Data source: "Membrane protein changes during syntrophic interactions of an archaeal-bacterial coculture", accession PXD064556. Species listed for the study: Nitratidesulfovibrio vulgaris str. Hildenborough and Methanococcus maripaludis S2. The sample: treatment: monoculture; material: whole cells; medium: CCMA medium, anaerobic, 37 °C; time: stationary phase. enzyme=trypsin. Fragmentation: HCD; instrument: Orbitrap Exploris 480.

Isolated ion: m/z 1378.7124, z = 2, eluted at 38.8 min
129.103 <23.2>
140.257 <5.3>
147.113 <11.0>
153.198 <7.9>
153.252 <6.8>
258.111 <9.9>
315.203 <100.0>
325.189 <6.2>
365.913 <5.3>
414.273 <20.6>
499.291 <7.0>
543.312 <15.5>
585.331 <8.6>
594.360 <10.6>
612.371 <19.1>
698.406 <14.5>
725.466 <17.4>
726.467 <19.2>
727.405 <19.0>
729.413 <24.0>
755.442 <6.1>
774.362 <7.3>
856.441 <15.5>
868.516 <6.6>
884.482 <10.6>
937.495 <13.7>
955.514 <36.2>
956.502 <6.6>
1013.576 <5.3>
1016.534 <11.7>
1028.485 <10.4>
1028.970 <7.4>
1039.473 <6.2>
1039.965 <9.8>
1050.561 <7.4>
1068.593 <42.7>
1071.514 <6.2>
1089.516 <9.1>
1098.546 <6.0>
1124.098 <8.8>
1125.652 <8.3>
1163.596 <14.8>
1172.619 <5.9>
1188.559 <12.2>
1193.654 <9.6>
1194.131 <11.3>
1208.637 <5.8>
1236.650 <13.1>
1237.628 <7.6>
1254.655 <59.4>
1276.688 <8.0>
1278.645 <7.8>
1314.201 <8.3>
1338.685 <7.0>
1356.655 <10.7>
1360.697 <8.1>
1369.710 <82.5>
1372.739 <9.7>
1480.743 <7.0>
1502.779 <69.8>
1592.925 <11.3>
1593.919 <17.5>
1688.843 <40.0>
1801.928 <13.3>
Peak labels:
147.113 y1+ +K
315.203 y3+ +PA
414.273 y4+ +V
543.312 y5+ +E
729.413 y7+ +SV
1016.534 y10+ +TAD
1163.596 y11+ +F
1276.688 y12+ +L
1502.779 y14+ +PE
1688.843 y16+ +GE
1801.928 y17+ +I
1314.201 y25++
258.111 b3+ +EAG
499.291 b5+ +IK
612.371 b6+ +L
727.405 b7+ +D
856.441 b8+ +E
955.514 b9+ +V
1068.593 b10+ +I
1254.655 b12+ +GE
1480.743 b14+ +PE
129.103 y1-H2O+
594.360 b6-H2O+
937.495 b9-H2O+
1236.650 b12-H2O+
1237.628 b12-NH3+
1098.546 b21-H2O++
1369.710 p-H2O++
Peptide: EAGIKLDEVIGEPELFTADSVEVPAK
Match confidence: 90%
Calculated mass: 2755.4168 Da; Mass error: -2.4 ppm; Intensity explained: 69%; Bond coverage: 17 of 25; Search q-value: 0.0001; Protein's organism: Methanococcus maripaludis; Neutral mass: 2755.410 Da